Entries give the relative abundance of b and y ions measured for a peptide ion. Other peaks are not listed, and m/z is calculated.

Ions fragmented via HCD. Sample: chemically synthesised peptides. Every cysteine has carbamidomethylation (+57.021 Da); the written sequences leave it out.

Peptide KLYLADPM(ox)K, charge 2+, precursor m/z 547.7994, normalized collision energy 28
[
[391.201, 100] <y3>
[704.398, 46] <b6>
[853.412, 28] <y7>
[966.496, 14] <y8>
[577.265, 11] <y5>
[242.186, 11] <b2>
[690.349, 11] <y6>
[147.113, 7] <y1>
[405.250, 7] <b3>
[518.334, 6] <b4>
[506.228, 5] <y4>
[589.371, 4] <b5>
[294.148, 4] <y2>
[948.486, 3] <b8>
[401.229, 2] <b7^2>
[801.451, 1] <b7>
[427.210, 1] <y7^2>
[483.752, 1] <y8^2>
[474.747, 1] <b8^2>
[352.703, 1] <b6^2>
]

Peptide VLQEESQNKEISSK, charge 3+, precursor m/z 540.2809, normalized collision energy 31
[
[703.842, 100] <y12^2>
[760.384, 58] <y13^2>
[639.812, 56] <y11^2>
[213.160, 29] <b2>
[321.177, 24] <y3>
[575.291, 22] <y10^2>
[510.770, 21] <y9^2>
[686.336, 19] <b6>
[234.145, 15] <y2>
[1020.532, 11] <y9>
[805.441, 10] <y7>
[434.261, 10] <y4>
[563.304, 9] <y5>
[1149.575, 9] <y10>
[147.113, 7] <y1>
[691.398, 5] <y6>
[1278.617, 4] <y11>
[341.218, 4] <b3>
[933.500, 4] <y8>
[467.254, 3] <y8^2>
[403.224, 1] <y7^2>
]

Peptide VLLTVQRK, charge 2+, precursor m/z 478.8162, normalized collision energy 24
[
[744.473, 100] <y6>
[372.740, 87] <y6^2>
[213.160, 69] <b2>
[631.389, 67] <y5>
[429.282, 45] <y7^2>
[530.341, 20] <y4>
[431.272, 14] <y3>
[326.244, 11] <b3>
[857.557, 6] <y7>
[316.198, 5] <y5^2>
[427.292, 5] <b4>
[147.113, 3] <y1>
[303.214, 3] <y2>
[810.520, 3] <b7>
[405.763, 1] <b7^2>
[526.360, 1] <b5>
[265.674, 1] <y4^2>
[654.419, 1] <b6>
]

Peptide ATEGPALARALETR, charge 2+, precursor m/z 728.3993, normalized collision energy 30
[
[276.167, 100] <y2>
[577.836, 96] <y11^2>
[1180.632, 66] <b12>
[175.119, 18] <y1>
[1281.680, 9] <b13>
[1051.589, 5] <b11>
[589.330, 4] <y5>
[642.357, 3] <y12^2>
[711.367, 3] <b8>
[549.325, 3] <y10^2>
[640.330, 2] <b7>
[359.156, 2] <b4>
[518.293, 2] <y4>
[867.468, 2] <b9>
[173.092, 2] <b2>
[405.209, 2] <y3>
]